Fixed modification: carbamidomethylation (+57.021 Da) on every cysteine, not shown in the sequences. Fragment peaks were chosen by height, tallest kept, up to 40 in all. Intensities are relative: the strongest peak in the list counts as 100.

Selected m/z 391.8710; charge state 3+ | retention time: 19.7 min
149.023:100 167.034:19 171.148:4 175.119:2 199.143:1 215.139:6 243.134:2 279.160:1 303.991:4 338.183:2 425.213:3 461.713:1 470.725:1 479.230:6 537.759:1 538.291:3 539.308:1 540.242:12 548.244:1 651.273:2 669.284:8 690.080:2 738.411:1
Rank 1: VVEGNHTVYR
Certainty: strong
Other candidates: none
Modifications: none | Monoisotopic mass: 1172.5938 Da | Error: -2.3 ppm | Intensity explained: 10% | Bonds covered: 4 of 9 | Protein's organism: Bos taurus | Precursor neutral mass: 1172.591 Da | Stretches of unproven order: E3-H6, T7-V8
Labelled peaks:
| m/z | ion |
|---|---|
| 175.119 | y1 |
| 338.183 | y2 |
| 538.291 | y4 |
| 199.143 | b2 |
| 479.230 | y8-H2O²⁺ |
| 171.148 | a2 |

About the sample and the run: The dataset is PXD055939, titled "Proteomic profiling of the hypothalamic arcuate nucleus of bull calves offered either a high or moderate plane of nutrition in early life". Organism: Bos taurus. Sample conditions: material: hypothalamic arcuate nucleus. Digest: trypsin. Instrument: Q Exactive HF; fragmentation: HCD.